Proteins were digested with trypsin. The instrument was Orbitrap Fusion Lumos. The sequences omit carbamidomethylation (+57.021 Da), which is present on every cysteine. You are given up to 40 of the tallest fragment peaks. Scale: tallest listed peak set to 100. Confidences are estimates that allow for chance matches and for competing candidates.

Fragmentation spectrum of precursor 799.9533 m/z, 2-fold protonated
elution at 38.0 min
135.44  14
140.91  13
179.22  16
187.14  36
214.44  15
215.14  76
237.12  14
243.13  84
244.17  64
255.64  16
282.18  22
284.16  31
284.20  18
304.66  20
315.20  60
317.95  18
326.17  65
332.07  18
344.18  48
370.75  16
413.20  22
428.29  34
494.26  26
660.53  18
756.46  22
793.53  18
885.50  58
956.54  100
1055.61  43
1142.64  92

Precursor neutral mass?
First m/z − 1.00728, then × 2: 1597.892 Da.

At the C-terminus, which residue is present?
Lysine, K.

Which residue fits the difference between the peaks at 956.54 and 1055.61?
The interval measures 99.07 and matches valine (V), residue mass 99.07.

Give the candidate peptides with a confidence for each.
LETLSVAENTIIAPK
Confidence: 0.99

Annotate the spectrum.
244.17 -> y2; 315.20 -> y3; 428.29 -> y4; 756.46 -> y7; 885.50 -> y8; 956.54 -> y9; 1055.61 -> y10; 1142.64 -> y11; 243.13 -> b2; 344.18 -> b3; 326.17 -> b3-H2O; 215.14 -> a2; 282.18 -> int(IAP)